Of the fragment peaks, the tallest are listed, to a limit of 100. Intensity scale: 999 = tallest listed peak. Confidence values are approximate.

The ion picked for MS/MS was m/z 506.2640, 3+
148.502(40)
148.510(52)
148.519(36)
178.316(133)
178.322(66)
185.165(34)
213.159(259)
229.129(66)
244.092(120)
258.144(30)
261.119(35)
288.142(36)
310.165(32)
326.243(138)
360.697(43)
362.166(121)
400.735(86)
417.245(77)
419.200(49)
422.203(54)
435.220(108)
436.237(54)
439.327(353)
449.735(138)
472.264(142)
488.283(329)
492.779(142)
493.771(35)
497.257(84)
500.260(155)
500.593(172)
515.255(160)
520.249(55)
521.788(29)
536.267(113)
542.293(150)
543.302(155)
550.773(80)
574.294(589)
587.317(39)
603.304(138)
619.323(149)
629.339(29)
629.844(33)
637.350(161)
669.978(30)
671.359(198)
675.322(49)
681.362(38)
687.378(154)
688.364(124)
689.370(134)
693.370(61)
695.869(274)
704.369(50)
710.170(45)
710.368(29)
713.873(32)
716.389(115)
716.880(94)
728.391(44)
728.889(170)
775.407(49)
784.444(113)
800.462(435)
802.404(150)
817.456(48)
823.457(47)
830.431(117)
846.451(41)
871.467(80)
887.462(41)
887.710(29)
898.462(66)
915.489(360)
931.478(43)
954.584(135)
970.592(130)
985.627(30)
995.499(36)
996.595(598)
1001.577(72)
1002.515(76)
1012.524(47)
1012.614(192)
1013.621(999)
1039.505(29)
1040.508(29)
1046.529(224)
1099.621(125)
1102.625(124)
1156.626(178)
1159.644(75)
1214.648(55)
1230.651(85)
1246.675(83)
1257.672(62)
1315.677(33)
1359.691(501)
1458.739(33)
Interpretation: DQTKPTNLMAIER
Estimated confidence: confident
Mods: none; Precursor mass error: -0.9 ppm; Intensity explained: 35%; Backbone bonds with an ion: 11 of 12; Neutral mass: 1515.770 Da; Order not shown by the fragments: K4-P5
Identified fragments:
- c12+, 1359.691
- c8+, 915.489
- y4+, 488.283
- c9+, 1046.529
- z10+, 1156.626
- prec-NH3+++, 500.593
- y11++, 637.350
- b9++, 515.255
- prec-H2O+++, 500.260
- c7+, 802.404
- y5+, 619.323
- z4+, 472.264
- z5+, 603.304
- b8++, 449.735
- c6+, 688.364
- c3+, 362.166
- b2+, 244.092
- z7+, 830.431
- z6+, 716.389
- c11+, 1230.651
- b10++, 550.773
- y3+, 417.245
- b8+, 898.462
- z11+, 1257.672
- z12++, 693.370
- z8+, 931.478
- y7+, 846.451
- c5+, 587.317
- z2+, 288.142
- c2+, 261.119
- z11++ iso1, 629.844
- y5++, 310.165
- z11++, 629.339

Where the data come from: Experimental condition: organism: Homo sapiens; method: Orbitrap Fusion Lumos, trypsin digest, EThcD. Enzyme: trypsin. Fragmented by EThcD.